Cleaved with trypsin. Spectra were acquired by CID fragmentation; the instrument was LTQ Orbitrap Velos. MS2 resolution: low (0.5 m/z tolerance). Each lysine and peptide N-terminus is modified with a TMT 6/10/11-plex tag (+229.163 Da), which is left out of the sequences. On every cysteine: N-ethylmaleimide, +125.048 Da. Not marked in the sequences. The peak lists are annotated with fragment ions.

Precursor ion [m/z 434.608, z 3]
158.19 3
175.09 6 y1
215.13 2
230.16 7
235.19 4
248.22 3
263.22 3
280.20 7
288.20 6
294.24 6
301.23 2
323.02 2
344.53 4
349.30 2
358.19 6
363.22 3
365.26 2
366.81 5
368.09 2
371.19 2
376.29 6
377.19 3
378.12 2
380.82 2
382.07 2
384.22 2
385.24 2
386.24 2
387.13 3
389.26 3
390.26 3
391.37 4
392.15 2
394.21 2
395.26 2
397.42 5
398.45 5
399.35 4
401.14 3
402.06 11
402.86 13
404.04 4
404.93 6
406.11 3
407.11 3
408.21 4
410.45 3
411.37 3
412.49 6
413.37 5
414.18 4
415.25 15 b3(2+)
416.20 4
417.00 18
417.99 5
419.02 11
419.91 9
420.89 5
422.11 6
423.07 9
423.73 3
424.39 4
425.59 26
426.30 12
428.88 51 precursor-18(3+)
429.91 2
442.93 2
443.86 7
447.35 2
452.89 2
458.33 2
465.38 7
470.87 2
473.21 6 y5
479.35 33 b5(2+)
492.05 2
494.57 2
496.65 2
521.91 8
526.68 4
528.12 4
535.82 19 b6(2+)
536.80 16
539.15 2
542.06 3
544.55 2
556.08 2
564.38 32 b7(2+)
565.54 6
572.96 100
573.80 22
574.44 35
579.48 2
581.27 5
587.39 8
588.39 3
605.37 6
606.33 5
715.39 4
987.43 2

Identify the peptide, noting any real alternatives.
* KQNGAIGR, near certain

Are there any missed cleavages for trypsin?
1 missed, following K1.